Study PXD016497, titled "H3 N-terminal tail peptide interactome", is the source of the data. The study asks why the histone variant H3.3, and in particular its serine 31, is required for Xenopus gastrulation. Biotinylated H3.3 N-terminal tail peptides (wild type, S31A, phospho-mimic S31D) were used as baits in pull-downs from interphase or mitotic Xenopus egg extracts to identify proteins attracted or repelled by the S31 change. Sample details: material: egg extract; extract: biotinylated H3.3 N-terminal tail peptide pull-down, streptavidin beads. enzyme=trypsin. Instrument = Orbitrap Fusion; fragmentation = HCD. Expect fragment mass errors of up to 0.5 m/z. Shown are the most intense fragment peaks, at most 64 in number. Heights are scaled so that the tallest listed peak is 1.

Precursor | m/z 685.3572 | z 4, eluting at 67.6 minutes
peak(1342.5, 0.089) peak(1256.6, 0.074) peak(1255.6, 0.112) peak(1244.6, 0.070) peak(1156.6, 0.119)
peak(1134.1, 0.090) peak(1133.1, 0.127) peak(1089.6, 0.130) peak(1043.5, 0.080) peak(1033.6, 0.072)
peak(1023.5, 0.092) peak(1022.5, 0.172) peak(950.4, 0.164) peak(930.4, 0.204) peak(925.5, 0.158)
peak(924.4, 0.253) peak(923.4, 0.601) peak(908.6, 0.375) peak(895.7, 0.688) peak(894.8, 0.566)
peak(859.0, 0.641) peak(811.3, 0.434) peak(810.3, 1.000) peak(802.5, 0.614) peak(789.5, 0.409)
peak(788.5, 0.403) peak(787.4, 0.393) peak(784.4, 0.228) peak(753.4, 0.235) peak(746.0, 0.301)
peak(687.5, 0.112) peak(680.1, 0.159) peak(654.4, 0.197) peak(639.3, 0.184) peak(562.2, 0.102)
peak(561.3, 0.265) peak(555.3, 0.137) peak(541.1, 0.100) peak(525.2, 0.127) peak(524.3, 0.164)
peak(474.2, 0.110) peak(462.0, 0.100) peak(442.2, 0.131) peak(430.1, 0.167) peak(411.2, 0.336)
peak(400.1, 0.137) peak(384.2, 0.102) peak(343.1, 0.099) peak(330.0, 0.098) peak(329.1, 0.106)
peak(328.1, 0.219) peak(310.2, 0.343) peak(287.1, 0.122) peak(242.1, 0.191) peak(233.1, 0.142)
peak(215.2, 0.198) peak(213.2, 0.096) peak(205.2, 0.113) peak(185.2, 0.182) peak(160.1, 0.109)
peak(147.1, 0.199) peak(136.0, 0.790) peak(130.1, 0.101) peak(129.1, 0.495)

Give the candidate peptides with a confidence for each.
MTLKSPEYPDGRDIIVIGNDITYK (prob. 0.99)

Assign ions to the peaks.
mz,ion
129.1,y1-H2O
136.0,imm. Y
147.1,y1
233.1,b2
310.2,y2
328.1,b3-H2O
411.2,y3
474.2,b4
524.3,y4 or b9++
561.3,b5
562.2,b5 13C
639.3,y5
746.0,b13++
753.4,y6
787.4,b7
802.5,b14++
810.3,y7
811.3,y7 13C
859.0,b15++
894.8,y16++
908.6,b16++
923.4,y8
924.4,y8 13C
950.4,b8
1022.5,y9
1023.5,y9 13C
1089.6,y19++
1133.1,y20++
1244.6,y22-H2O++

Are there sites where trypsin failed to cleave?
Cleavage did not occur after K4 and R12; the total is 2.

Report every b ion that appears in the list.
b2, b4, b5, b7, b8, b13, b14, b15 and b16.